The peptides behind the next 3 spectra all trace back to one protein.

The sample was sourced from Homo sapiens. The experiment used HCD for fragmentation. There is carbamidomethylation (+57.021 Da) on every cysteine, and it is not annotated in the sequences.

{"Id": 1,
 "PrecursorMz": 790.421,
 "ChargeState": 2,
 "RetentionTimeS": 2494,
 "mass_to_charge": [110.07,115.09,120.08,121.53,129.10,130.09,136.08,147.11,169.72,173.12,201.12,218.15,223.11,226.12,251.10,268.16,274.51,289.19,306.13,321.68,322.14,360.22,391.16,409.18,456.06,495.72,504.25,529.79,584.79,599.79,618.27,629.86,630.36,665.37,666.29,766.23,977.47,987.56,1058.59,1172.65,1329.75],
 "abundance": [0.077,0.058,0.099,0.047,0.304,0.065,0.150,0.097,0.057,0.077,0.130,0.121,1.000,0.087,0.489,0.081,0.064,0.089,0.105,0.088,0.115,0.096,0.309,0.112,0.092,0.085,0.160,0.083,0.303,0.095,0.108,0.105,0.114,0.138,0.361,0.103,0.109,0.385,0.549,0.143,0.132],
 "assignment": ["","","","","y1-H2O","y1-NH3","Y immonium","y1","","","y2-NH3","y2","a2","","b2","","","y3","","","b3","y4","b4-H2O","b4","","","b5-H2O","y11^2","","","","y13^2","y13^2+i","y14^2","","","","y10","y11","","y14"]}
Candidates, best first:
- SYASLADVDKAVAAAK (prob. 99%)

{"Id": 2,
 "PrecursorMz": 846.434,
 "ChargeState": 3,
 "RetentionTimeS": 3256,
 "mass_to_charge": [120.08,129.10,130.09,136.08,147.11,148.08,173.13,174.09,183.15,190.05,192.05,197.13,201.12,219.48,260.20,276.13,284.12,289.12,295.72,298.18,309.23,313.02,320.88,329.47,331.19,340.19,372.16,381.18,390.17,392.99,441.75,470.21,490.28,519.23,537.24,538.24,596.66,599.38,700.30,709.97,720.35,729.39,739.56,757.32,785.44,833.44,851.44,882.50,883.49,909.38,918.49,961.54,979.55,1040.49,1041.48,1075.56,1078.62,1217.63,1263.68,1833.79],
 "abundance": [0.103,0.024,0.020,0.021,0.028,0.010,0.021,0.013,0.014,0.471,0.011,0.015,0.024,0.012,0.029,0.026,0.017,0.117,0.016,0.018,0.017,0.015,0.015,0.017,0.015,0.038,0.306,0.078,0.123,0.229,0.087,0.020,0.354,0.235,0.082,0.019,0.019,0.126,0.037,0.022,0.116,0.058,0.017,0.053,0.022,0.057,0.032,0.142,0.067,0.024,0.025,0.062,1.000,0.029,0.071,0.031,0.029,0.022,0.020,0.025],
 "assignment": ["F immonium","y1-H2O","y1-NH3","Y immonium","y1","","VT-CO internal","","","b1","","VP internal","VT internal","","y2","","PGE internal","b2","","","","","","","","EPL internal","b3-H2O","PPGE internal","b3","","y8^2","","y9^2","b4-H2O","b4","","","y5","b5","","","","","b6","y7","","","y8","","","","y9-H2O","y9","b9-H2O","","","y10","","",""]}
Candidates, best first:
- [+42.0106]-M[+15.9949]VTFYGSTLLNSSVPPGEPLEIK (prob. 99%)

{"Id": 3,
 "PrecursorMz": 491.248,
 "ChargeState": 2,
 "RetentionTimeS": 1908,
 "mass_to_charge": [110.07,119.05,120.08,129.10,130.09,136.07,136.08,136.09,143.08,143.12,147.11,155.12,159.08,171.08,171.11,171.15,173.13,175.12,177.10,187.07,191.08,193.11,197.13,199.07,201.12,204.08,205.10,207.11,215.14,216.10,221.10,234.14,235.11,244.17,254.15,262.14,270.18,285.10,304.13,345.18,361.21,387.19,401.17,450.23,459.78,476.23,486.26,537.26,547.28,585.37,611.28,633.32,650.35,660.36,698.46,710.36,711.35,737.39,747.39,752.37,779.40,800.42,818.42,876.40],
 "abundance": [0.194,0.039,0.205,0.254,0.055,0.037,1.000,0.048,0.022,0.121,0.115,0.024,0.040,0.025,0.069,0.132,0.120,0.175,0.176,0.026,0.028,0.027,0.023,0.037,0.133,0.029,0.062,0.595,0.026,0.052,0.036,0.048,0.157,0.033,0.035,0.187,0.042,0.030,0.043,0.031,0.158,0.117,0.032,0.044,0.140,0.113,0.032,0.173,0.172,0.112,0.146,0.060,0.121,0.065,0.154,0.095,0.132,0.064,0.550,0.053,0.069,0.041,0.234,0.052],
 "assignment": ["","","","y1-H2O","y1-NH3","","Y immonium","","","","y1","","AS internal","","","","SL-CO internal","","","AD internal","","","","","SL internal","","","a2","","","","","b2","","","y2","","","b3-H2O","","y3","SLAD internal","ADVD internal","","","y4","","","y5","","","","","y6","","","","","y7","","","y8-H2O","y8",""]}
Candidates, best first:
- YASLADVDK (prob. 99%)

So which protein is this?
Mitochondrial 10-formyltetrahydrofolate dehydrogenase (ALDH1L2, Q3SY69).

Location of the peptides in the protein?
MVTFYGSTLLNSSVPPGEPLEIK (263-285), SYASLADVDKAVAAAK (475-490), YASLADVDK (476-484).

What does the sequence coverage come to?
4%, that is 39 of 923 residues.